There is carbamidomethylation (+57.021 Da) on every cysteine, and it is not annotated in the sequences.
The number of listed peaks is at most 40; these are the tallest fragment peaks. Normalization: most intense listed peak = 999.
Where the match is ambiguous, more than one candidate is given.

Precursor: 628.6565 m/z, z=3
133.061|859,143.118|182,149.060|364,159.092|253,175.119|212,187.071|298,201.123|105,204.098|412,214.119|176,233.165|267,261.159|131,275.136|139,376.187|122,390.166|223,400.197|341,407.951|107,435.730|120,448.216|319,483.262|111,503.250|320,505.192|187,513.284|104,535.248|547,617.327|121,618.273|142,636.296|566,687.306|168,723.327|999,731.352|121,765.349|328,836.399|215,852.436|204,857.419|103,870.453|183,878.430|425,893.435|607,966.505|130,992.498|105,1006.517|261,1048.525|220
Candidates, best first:
1. LFDPYEILGISTSASDR 90%
Chemical formula: C84H130N20O29 | Monoisotopic mass: 1882.9313 Da | Error: +8.7 ppm | Backbone bonds with an ion: 9 of 16 | Source protein: Protein translocation protein SEC63 (SEC63, P14906) | Organism: Saccharomyces cerevisiae | Precursor neutral mass: 1882.948 Da
Marked peaks: y(1) = 175.119; int(IS) = 201.123; a(2) = 233.165; b(2) = 261.159; b(3) = 376.187; int(PYE) = 390.166; y(4) = 448.216; int(PYEI) = 503.250; int(DPYE) = 505.192; y(5) = 535.248; y(7) = 723.327; b(6) = 765.349; b(7) = 878.430; y(9) = 893.435; y(10) = 1006.517

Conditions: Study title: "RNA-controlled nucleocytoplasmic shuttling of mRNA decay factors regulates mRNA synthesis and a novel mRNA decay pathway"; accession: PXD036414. Sample organism: Saccharomyces cerevisiae. Recorded for this sample: treatment: anti-FLAG pull-down (bait Xrn1-FLAG); extract: SDS-PAGE in-gel tryptic digest. Cleavage enzyme: trypsin. Fragmentation by HCD; spectra measured on Q Exactive.